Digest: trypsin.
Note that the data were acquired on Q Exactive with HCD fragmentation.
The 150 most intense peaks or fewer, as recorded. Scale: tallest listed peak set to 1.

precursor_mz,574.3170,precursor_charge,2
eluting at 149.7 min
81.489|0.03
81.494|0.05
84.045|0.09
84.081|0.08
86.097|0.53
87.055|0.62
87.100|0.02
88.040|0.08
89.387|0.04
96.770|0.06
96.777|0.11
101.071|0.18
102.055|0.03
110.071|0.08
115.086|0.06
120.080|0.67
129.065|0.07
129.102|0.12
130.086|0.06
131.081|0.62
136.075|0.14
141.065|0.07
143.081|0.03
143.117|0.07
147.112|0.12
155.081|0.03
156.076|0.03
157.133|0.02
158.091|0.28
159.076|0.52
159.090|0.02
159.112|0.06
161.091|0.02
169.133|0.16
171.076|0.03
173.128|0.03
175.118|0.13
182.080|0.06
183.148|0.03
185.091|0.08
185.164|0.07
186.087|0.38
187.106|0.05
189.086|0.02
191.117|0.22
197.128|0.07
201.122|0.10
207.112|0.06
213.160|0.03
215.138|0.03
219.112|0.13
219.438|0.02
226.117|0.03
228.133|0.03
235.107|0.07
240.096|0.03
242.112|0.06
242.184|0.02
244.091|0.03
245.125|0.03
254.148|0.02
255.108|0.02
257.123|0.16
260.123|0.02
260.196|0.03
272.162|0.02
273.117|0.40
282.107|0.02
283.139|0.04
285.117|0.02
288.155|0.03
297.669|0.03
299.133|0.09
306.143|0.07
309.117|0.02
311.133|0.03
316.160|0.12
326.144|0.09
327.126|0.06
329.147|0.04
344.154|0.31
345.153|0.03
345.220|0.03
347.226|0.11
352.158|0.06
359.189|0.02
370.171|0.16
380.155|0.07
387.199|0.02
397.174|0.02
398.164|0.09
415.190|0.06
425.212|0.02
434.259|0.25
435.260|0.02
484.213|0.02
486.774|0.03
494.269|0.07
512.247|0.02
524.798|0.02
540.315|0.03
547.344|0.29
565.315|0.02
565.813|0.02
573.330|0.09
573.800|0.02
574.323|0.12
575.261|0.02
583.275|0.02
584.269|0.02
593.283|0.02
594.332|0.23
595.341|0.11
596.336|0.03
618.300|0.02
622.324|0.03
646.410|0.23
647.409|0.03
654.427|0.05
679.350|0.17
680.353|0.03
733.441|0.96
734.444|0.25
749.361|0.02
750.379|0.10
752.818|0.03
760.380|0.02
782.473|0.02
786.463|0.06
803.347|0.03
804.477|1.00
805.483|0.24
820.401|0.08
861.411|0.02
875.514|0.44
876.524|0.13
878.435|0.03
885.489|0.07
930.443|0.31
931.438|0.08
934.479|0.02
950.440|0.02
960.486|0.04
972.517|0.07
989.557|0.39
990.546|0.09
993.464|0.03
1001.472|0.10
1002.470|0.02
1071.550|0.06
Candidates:
  SANAASVLSSLK (confidence 99%)
Modifications: none
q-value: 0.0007
Neutral mass: 1146.619 Da
Termini: one end was not made by the enzyme
Order not fixed by the main ion series: S1-A2
Peak identities:
imm K-NH3 84.081
imm L/I 86.097
imm N 87.055
imm L/I iso1 87.100
internal AA-CO 115.086
y1-H2O 129.102
y1-NH3 130.086
a2 131.081
b2-H2O 141.065
internal AA 143.081
y1 147.112
internal AN-CO 158.091
b2 159.076
internal SV-CO 159.112
internal LS-CO 173.128
internal VL-CO 185.164
internal AN 186.087
internal SV 187.106
internal LS 201.122
internal VL 213.160
y2-H2O 242.184
a3 245.125
b3-H2O 255.108
internal ANA 257.123
y2 260.196
b3 273.117
internal LSS 288.155
a4 316.160
b4-H2O 326.144
b4-NH3 327.126
b4 344.154
y3 347.226
a5 387.199
b5-NH3 398.164
b5 415.190
y4 434.259
y4 iso1 435.260
b6-H2O 484.213
y10-NH3(2+) 486.774
y5 547.344
prec-H2O(2+) 565.315
prec-H2O(2+) iso1 565.813
b7-H2O 583.275
b7-NH3 584.269
y6 646.410
y6 iso1 647.409
y7 733.441
y7 iso1 734.444
y8-H2O 786.463
y8 804.477
y8 iso1 805.483
y9 875.514
y9 iso1 876.524
y10 989.557